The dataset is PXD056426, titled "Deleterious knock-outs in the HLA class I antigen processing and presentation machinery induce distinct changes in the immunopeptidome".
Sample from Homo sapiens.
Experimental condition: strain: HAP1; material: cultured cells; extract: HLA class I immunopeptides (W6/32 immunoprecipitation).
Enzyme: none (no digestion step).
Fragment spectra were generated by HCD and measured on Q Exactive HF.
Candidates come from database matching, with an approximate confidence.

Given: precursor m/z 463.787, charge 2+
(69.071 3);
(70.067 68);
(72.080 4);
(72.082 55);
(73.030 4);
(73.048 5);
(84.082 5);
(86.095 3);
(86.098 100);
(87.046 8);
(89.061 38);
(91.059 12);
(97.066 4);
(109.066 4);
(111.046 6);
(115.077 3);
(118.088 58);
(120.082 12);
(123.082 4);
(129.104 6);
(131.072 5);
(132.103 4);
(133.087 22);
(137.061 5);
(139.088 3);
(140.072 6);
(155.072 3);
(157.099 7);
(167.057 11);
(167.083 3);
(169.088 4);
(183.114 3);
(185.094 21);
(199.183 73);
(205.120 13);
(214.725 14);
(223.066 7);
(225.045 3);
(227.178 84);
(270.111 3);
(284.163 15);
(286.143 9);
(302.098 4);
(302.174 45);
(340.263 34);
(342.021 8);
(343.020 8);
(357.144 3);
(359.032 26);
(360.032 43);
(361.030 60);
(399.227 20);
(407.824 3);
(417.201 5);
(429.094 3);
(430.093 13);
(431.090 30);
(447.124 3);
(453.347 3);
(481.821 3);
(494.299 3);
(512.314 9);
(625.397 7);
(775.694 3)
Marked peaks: y_1 (118.088) | y_2 (205.120) | y_3 (302.174) | y_4 (417.201) | b_2 (227.178) | b_3 (340.263) | b_4 (453.347) | b_6 (625.397) | y_3-18 (284.163) | a_1 (86.098) | a_2 (199.183) | internal PS-28 (157.099) | internal PS-18 (167.083) | internal PS (185.094) | internal GDP (270.111) | internal IGD (286.143) | internal GDPS (357.144) | internal LIGD (399.227) | immonium P (70.067) | immonium V (72.080)
Possible peptides: {"ILLIGDPSV": "very high, 98%"}
PTMs: none
Theoretical neutral mass: 925.5484 Da
Explained intensity: 54%
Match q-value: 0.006
Protein: DNA replication licensing factor MCM3 (MCM3, P25205)
Residues: 341-349
Precursor neutral mass: 925.559 Da
Order not shown by the fragments: none